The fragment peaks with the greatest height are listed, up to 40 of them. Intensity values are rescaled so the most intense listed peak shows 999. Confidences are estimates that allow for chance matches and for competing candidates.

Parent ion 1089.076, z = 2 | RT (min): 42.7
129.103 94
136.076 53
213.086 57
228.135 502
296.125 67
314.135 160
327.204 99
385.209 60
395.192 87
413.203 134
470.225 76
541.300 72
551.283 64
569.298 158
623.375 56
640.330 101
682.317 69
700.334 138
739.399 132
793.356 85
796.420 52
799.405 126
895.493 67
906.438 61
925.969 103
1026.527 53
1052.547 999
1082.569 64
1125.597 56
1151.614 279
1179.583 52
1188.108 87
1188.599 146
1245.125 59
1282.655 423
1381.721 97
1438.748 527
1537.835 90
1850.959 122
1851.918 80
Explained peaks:
623.38,y5
1052.55,y9
1151.61,y10 +V
1282.66,y11 +M
1381.72,y12 +V
1438.75,y13 +G
1850.96,y17
925.97,y17++
228.14,b2 +IN
327.20,b3 +V
640.33,b6 +PDT
739.40,b7 +V
796.42,b8 +G
895.49,b9 +V
1026.53,b10 +M
1125.60,b11 +V
129.10,y1-H2O
213.09,internal PD
296.13,internal PDT-H2O
314.14,internal PDT
413.20,internal VPDT
470.23,internal PDTVG
569.30,internal PDTVGV
136.08,imm Y
Rank 1: INVPDTVGVMVPNSMSYLIK (probable, 90%)
Modifications: none
Explained intensity: 77%
Bonds covered: 9 of 19
Taxon: Methanococcus maripaludis
Neutral mass: 2176.137 Da
Residues whose order the peaks leave open: I1-N2, P4-T6, P12-M15, S16-K20

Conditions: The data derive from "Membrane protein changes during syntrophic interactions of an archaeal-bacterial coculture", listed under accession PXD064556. Species in the dataset: Nitratidesulfovibrio vulgaris str. Hildenborough and Methanococcus maripaludis S2. Digested with trypsin. Instrument and fragmentation method: Orbitrap Exploris 480, HCD.